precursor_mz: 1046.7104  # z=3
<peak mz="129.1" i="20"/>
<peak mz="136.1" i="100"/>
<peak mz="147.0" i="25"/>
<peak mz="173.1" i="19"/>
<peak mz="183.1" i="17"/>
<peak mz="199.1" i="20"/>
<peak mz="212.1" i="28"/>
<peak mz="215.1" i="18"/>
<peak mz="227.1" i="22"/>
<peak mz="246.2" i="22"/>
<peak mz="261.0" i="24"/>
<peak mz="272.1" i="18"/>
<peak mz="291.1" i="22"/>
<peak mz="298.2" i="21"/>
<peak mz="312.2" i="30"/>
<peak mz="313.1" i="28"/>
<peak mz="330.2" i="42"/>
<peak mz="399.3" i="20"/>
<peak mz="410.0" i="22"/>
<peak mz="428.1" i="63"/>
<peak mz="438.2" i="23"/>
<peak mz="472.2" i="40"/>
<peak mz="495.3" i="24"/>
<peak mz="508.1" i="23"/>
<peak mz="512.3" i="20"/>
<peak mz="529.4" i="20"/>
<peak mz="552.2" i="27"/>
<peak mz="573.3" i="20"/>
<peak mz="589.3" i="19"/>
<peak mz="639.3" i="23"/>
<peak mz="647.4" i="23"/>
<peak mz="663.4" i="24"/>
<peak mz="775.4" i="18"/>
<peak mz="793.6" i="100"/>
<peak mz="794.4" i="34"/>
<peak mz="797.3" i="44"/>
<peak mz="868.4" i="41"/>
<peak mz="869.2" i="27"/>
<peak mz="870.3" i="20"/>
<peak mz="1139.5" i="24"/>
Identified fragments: no assignments
Assignment: unassigned

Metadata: The biological material was derived from Mus musculus. Instrument: Orbitrap Fusion Lumos. The fragment scans are low resolution (about ±0.5 m/z).